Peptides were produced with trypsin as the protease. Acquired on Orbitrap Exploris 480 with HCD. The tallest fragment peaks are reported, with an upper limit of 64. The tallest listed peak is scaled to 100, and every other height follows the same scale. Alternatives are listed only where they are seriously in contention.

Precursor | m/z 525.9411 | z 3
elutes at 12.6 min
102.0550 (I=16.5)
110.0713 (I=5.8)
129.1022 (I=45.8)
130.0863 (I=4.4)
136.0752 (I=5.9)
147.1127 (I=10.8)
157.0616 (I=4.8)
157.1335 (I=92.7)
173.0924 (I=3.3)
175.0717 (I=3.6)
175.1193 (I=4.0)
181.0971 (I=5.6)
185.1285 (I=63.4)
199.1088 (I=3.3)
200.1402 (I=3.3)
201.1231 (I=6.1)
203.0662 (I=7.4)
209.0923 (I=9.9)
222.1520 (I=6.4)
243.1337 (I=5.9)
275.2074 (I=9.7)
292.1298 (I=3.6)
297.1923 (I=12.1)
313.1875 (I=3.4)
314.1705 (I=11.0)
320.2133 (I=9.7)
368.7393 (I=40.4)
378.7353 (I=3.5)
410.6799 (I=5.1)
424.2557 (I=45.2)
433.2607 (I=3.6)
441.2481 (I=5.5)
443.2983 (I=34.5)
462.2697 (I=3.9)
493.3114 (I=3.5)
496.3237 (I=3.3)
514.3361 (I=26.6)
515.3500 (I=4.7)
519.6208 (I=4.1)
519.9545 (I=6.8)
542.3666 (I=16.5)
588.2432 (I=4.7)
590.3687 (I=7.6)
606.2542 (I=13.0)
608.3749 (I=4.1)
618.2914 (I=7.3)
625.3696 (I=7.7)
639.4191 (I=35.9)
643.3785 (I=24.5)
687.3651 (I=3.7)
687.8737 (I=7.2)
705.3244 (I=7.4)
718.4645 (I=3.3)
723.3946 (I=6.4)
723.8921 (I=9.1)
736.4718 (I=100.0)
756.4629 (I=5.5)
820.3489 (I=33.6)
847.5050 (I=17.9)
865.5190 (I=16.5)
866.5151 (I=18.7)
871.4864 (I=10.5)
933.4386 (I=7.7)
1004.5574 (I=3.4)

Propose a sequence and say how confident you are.
SDCKTAVDLEAPAKK
ID confidence: firm

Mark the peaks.
immonium E: 102.0550
y1-H2O: 129.1022
y1-NH3: 130.0863
y1: 147.1127
a2: 175.0717
b2: 203.0662
y4++: 222.1520
y2: 275.2074
PAK internal: 297.1923
y6-H2O++: 313.1875
y7++: 378.7353
b8++: 410.6799
y4: 443.2983
y5: 514.3361
b6-H2O: 588.2432
b6: 606.2542
y6-H2O: 625.3696
y6: 643.3785
b7: 705.3244
y7: 756.4629
b8: 820.3489
y8: 871.4864
b9: 933.4386
Probable second peptide in the scan: AIEPPPGIKK (2+, m/z 525.32): b2 185.1285, b3 314.1705, y5 542.3666, y6 639.4191, y7 736.4718, y8 865.5190